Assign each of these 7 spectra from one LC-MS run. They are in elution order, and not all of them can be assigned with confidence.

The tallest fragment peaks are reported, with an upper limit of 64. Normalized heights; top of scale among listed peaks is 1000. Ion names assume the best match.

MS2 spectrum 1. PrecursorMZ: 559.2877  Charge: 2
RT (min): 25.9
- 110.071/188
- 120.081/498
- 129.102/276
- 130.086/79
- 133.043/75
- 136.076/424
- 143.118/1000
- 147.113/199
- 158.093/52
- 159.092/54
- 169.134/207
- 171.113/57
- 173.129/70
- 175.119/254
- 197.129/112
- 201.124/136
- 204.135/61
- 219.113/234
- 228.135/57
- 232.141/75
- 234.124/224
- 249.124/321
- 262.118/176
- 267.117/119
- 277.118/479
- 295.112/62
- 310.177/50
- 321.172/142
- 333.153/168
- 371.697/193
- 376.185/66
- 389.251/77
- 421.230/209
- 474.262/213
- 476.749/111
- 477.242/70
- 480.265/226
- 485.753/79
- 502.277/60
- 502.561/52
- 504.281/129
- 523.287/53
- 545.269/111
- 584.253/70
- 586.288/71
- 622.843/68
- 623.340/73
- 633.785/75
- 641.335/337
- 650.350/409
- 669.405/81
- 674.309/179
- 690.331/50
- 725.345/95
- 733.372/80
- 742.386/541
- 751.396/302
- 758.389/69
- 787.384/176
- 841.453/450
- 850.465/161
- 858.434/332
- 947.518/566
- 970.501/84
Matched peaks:
175.119  y1
389.251  y3
504.281  y4
641.335  y5
321.172  y5 2+
742.386  y6
371.697  y6 2+
841.453  y7
421.230  y7 2+
970.501  y8
485.753  y8 2+
277.118  b2
376.185  b3
477.242  b4
158.093  y1-NH3
476.749  y8-H2O 2+
249.124  a2
110.071  H immonium
120.081  F immonium
Shortlist:
1. FEVTHDITR (confidence 0.99)

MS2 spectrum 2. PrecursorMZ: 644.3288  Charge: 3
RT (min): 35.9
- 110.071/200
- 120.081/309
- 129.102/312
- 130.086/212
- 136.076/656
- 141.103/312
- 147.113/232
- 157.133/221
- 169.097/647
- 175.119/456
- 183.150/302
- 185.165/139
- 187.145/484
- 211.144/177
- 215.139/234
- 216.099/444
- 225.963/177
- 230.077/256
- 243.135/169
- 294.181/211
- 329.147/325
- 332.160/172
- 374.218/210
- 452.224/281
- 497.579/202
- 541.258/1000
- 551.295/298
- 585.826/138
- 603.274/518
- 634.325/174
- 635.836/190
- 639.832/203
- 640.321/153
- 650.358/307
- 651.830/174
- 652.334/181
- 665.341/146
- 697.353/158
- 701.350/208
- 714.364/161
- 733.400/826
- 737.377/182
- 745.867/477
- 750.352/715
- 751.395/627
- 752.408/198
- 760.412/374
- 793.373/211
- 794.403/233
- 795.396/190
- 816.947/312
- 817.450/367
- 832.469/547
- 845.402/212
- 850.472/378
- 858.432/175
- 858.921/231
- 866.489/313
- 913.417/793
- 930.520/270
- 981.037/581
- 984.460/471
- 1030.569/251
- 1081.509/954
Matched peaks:
175.119  y1
374.218  y3
603.274  y5
750.352  y6
913.417  y7
984.460  y8
1081.509  y9
541.258  y9 2+
452.224  b4
551.295  b5
650.358  b6
751.395  b7
850.472  b8
169.097  b2-H2O
733.400  b7-H2O
832.469  b8-H2O
230.077  internal ND
332.160  internal PAY
110.071  H immonium
120.081  F immonium
136.076  Y immonium
Shortlist:
1. VSH[+57.0215]AVVTVPAYFNDAQR (confidence 0.55)
2. [+57.0215]-VSHAVVTVPAYFNDAQR (confidence 0.10)
These differ only in where the modification sits.

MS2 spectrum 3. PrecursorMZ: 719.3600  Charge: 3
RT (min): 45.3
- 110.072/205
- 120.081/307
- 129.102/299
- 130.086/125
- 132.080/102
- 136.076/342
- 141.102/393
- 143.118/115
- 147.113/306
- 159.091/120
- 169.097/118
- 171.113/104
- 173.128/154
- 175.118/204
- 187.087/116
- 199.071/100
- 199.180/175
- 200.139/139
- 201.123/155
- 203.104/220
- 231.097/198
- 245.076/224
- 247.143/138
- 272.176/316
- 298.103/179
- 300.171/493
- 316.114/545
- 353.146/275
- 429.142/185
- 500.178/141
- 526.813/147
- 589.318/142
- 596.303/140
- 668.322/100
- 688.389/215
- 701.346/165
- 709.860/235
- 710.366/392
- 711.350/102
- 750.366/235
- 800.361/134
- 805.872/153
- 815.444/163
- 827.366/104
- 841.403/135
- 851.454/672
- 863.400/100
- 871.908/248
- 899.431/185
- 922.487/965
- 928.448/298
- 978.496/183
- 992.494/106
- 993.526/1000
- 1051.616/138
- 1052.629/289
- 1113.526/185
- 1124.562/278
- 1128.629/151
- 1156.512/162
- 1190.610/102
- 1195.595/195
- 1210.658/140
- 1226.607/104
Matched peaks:
175.118  y1
800.361  y7
899.431  y8
1113.526  y10
1226.607  y11
750.366  y14 2+
871.908  y16 2+
928.448  y17 2+
300.171  b2
668.322  y6-H2O
805.872  y15-NH3 2+
863.400  y16-NH3 2+
272.176  a2
110.072  H immonium
159.091  W immonium
Shortlist:
1. LWIDQSGEIDVVNHTTGDR picked at isotope +1 (confidence 0.85)

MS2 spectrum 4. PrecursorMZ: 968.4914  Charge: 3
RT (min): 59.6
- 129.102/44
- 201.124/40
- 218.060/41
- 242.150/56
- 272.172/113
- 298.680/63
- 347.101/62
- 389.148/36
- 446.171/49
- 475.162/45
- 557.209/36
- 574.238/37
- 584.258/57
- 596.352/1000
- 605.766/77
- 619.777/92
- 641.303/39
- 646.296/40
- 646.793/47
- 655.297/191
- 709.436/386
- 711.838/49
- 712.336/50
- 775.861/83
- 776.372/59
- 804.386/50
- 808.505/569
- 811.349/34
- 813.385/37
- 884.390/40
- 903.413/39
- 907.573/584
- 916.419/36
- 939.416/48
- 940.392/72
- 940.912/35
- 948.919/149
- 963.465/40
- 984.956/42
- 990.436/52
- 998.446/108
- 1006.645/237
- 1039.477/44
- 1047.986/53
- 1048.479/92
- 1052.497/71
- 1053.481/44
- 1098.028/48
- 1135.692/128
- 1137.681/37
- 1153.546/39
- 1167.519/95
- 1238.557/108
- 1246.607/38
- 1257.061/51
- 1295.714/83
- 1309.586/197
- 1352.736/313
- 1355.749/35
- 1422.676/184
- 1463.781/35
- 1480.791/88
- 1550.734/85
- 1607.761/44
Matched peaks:
272.172  y2
596.352  y6
298.680  y6 2+
709.436  y7
808.505  y8
907.573  y9
1006.645  y10
1135.692  y11
1295.714  y12
1352.736  y13
1480.791  y14
201.124  b2
811.349  b8
939.416  b9
1052.497  b10
1167.519  b11
584.258  b11 2+
1238.557  b12
619.777  b12 2+
1309.586  b13
655.297  b13 2+
1422.676  b14
711.838  b14 2+
1550.734  b15
775.861  b15 2+
1607.761  b16
804.386  b16 2+
884.390  b17 2+
948.919  b18 2+
998.446  b19 2+
1047.986  b20 2+
1463.781  y14-NH3
646.296  b13-H2O 2+
646.793  b13-NH3 2+
940.392  b18-NH3 2+
1039.477  b20-NH3 2+
218.060  internal GC[+57.0215]
242.150  internal QL
347.101  internal GC[+57.0215]E
389.148  internal C[+57.0215]EV
446.171  internal GC[+57.0215]EV
475.162  internal QGC[+57.0215]E
712.336  b14 2+ M+1
1048.479  b20 2+ M+1
Shortlist:
1. VTGHM[+15.9949]GPDQLDAALQGC[+57.0215]EVVVIPAGVPR picked at isotope +1 (confidence 0.95)

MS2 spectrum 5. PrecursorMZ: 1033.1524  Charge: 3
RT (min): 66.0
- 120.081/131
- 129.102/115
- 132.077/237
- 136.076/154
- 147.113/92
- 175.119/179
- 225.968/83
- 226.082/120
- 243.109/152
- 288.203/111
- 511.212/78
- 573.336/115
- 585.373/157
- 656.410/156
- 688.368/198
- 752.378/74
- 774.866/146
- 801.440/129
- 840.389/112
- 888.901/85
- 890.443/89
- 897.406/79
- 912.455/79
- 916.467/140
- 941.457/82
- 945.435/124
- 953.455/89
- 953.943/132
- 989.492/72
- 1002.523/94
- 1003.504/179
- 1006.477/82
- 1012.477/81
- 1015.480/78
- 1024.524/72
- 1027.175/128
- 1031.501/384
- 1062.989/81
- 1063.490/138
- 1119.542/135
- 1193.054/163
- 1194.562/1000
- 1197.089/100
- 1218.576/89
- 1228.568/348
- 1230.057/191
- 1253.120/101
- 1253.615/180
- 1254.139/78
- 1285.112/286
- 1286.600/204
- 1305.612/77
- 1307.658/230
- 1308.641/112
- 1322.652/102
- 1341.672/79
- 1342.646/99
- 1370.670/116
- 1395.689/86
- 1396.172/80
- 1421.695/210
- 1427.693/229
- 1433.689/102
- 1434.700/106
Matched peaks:
147.113  y1
752.378  y6
1322.652  y12
1062.989  y18 2+
1119.542  y19 2+
1193.054  y20 2+
1228.568  y21 2+
1285.112  y22 2+
1341.672  y23 2+
1427.693  y25 2+
243.109  b2
1015.480  b18 2+
129.102  y1-H2O
1305.612  y12-NH3
1253.120  y22-CH4SO 2+
1395.689  y25-CH4SO 2+
226.082  b2-NH3
511.212  b5-NH3
1006.477  b18-H2O 2+
120.081  F immonium
1063.490  y18 2+ M+1
1253.615  y22-CH4SO 2+ M+1
Shortlist:
1. NQN[+0.9840]GILAM[+15.9949]LDEEC[+57.0215]LRPGTVTDETFLDK picked at isotope +1 (confidence 0.90)

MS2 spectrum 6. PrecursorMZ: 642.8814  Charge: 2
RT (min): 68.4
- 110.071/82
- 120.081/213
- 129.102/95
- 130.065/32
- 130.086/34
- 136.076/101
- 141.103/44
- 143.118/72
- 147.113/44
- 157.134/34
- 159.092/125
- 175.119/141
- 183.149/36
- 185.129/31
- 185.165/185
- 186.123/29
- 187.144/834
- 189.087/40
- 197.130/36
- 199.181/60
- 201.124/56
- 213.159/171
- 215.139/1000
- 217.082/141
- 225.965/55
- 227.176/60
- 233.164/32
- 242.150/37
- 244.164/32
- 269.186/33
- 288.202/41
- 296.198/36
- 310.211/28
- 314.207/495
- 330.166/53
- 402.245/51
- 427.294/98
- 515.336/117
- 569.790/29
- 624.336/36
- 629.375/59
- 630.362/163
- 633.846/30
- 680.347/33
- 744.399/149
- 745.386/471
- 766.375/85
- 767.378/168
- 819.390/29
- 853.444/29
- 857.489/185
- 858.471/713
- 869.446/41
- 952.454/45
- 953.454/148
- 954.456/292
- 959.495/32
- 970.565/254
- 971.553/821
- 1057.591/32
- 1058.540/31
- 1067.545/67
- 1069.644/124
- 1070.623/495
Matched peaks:
175.119  y1
288.202  y2
402.245  y3
515.336  y4
630.362  y5
745.386  y6
858.471  y7
971.553  y8
1070.623  y9
215.139  b2
314.207  b3
427.294  b4
197.130  b2-H2O
296.198  b3-H2O
187.144  a2
185.165  internal LV-CO
199.181  internal LL-CO
213.159  internal LV
227.176  internal LL
Shortlist:
1. TLVLLDN[+0.9840]LNIR (confidence 0.98)

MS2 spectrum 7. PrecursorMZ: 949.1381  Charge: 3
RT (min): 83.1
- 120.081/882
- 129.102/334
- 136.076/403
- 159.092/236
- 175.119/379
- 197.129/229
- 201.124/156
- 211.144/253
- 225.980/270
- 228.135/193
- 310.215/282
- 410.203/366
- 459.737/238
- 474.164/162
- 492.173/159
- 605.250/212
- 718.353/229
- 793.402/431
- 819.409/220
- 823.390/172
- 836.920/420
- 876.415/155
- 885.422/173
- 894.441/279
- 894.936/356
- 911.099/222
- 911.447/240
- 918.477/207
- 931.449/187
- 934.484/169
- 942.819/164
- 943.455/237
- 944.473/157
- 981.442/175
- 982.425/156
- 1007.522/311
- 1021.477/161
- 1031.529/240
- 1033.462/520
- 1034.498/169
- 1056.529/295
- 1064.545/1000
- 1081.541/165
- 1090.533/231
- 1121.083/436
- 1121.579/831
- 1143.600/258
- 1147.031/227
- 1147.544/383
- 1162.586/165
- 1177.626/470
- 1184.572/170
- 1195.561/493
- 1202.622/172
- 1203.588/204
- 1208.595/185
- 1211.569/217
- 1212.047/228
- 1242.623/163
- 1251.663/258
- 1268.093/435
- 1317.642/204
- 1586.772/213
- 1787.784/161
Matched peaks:
175.119  y1
793.402  y15 2+
836.920  y16 2+
894.441  y17 2+
1007.522  y19 2+
1064.545  y20 2+
1121.083  y21 2+
1177.626  y22 2+
492.173  b5
605.250  b6
718.353  b7
885.422  y17-H2O 2+
474.164  b5-H2O
1242.623  b12-H2O
943.455  prec-NH3 3+
120.081  F immonium
894.936  y17 2+ M+1
1121.579  y21 2+ M+1
Shortlist:
1. DGN[+0.9840]GFLINLIDSPGHVDFSSEVTAALR (confidence 0.80)

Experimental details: Taxonomy: Scophthalmus maximus. Sample details: material: liver lipid droplets; time: 48 hours post-injection; treatment: PBS injection (control). enzyme=trypsin. The fragmentation method was HCD, and the measurements were made on Q Exactive HF.